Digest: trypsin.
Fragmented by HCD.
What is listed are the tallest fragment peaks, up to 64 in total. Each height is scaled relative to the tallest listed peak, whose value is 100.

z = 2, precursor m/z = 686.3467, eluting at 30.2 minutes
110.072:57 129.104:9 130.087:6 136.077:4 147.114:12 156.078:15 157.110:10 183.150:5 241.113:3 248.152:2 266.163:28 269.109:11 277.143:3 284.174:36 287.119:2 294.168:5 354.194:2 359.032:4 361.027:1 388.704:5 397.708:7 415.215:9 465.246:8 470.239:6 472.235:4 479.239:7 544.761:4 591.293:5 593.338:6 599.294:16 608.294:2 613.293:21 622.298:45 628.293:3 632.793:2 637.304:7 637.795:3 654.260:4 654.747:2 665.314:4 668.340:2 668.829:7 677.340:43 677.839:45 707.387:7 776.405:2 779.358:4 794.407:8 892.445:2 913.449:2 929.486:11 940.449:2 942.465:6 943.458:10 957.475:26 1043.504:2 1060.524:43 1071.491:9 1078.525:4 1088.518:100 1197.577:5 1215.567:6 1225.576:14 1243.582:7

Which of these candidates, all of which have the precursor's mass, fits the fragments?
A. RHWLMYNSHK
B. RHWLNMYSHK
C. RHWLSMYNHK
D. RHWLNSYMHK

RHWLNSYMHK, labeled D. Matching the b and y ions to the spectrum gives 13 for A, 16 for B, 13 for C and 21 for D.

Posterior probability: 0.99
Assignments:
110.072 imm(H)
129.104 y1-H2O
130.087 y1-NH3
136.077 imm(Y)
147.114 y1
241.113 int(MH-CO)
266.163 y2-H2O
269.109 int(MH)
277.143 b2-NH3
284.174 y2
294.168 b2
354.194 b5^2
388.704 b6-H2O^2
397.708 b6^2
415.215 y3
470.239 b7-H2O^2
479.239 b7^2
544.761 b8^2
593.338 b4
599.294 y9-H2O^2
608.294 y9^2
613.293 b9^2
665.314 y5
677.340 precursor-H2O^2
677.839 precursor-NH3^2
707.387 b5
776.405 b6-H2O
779.358 y6
794.407 b6
892.445 y7
929.486 a7
940.449 b7-NH3
957.475 b7
1060.524 y8-H2O
1071.491 b8-NH3
1078.525 y8
1088.518 b8
1197.577 y9-H2O
1215.567 y9
1225.576 b9